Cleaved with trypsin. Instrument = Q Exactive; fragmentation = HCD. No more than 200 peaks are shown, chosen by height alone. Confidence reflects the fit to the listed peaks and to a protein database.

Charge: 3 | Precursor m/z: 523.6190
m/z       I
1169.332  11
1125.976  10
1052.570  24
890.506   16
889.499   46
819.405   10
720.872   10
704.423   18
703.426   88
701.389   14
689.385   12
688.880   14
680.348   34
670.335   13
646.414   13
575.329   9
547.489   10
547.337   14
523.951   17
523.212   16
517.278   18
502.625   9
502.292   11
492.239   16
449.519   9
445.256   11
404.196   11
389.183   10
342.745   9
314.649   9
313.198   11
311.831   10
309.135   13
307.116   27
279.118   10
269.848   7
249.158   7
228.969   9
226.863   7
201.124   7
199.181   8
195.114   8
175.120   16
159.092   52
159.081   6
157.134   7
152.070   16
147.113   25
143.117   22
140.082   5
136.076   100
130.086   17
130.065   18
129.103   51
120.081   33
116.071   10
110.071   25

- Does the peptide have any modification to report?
  Yes, record oxidation on M2.

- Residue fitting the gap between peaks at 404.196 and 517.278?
  Observed difference: 113.082. Matching residue: leucine or isoleucine (L/I). Residue mass: 113.084.

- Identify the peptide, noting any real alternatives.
    KM(+15.99)QLYWGVRPFK (0.99)

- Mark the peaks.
  136.08 is immonium Y; 703.43 is y6; 159.09 is immonium W; 129.10 is y1-18; 889.50 is y7; 680.35 is b5; 120.08 is immonium F; 147.11 is y1; 1052.57 is y8; 517.28 is b4; 130.09 is y1-17; 890.51 is y7+i; 688.88 is y11-64^2; 547.34 is y4; 646.41 is y5; 689.39 is y11-64^2+i; 445.26 is y7^2; 404.20 is b3; 313.20 is GVR internal; 720.87 is y11^2; 389.18 is M(+15.99)QL internal

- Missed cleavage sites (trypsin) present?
  The chain stayed uncut after K1, which makes 1.

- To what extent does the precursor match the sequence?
  Compared with the calculated m/z (523.6184), the error amounts to +1.2 ppm.

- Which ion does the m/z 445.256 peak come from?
  That's y7^2 at m/z 445.256, in other words the last 7 residues (WGVRPFK), charge 2+.